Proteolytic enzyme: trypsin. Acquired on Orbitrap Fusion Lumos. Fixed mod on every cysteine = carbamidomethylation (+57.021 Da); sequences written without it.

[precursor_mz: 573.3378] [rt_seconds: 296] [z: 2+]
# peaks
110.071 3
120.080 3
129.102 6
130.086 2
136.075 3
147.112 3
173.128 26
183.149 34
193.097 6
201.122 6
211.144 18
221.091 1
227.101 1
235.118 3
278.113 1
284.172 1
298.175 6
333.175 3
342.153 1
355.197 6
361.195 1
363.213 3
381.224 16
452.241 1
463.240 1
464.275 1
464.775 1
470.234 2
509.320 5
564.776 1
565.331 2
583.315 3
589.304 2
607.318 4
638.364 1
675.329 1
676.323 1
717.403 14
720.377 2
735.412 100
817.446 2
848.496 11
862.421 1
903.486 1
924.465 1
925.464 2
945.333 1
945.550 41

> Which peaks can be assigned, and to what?
y1 (147.112), y2 (284.172), y3 (381.224), y4 (509.320), y5 (638.364), y6 (735.412), y7 (848.496), y8 (945.550), b2 (201.122), b3 (298.175), y1-H2O (129.102), y1-NH3 (130.086), y3-H2O (363.213), y6-H2O (717.403), y8-H2O^2 (464.275), a2 (173.128), int(LP-CO) (183.149), int(LP) (211.144), int(PE) (227.101), int(PH) (235.118), int(PEK) (355.197), int(PLPEK) (565.331), int(PEKPH) (589.304), imm. H (110.071), y8-H2O^2+i (464.775)

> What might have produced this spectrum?
SLPLPEKPHK, probability 99%

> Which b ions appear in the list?
b2 and b3.

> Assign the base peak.
Ion: y6. m/z: 735.412. Corresponds to the last 6 residues (PEKPHK), charge 1+.